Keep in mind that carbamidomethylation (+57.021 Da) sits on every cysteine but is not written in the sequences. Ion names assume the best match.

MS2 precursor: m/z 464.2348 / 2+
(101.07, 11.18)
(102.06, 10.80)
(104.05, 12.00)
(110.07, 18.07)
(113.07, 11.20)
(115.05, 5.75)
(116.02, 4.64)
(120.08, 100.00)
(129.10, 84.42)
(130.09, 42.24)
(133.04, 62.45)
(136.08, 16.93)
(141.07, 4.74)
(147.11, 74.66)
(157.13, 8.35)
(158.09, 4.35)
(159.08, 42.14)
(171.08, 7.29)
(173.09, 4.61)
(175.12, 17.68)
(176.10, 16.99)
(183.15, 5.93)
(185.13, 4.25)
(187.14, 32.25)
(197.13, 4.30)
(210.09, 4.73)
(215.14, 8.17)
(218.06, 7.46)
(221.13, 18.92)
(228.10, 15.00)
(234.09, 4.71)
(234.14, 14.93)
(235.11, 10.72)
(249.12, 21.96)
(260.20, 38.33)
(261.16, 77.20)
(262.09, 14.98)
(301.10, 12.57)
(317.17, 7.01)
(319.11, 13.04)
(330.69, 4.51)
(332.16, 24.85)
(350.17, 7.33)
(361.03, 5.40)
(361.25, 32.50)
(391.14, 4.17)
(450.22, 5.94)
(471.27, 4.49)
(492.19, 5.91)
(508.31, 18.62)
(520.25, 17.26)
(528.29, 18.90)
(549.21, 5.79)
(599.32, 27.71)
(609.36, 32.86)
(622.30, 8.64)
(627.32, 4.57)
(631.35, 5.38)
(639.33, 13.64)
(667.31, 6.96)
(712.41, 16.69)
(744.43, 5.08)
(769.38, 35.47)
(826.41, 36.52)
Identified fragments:
- y1+ +K, 147.11
- y2+ +L, 260.20
- y3+ +T, 361.25
- y4+ +F, 508.31
- y5+ +T, 609.36
- y6+ +C, 769.38
- y7+ +G, 826.41
- b2+ +TG, 159.08
- b3+ +C, 319.11
- y1-H2O+, 129.10
- y1-NH3+, 130.09
- b2-H2O+, 141.07
- b3-H2O+, 301.10
- b5-H2O+, 549.21
- int(TFT-H2O), 332.16
- int(TFT), 350.17
- imm. F, 120.08
- imm. C(cam), 133.04
Proposed peptide: TGCTFTLK [high, 99%]
PTMs: only the fixed ones; Precursor error: +2.0 ppm; Bonds covered: 7 of 7; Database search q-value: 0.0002; From protein: Dihydrolipoyl dehydrogenase (lpdA, S5ZZX2); Order taken from the database: none

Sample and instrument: Sample conditions: organism: Treponema pedis; material: cell pellet. The proteins were cleaved with trypsin. The spectra were recorded on Q Exactive.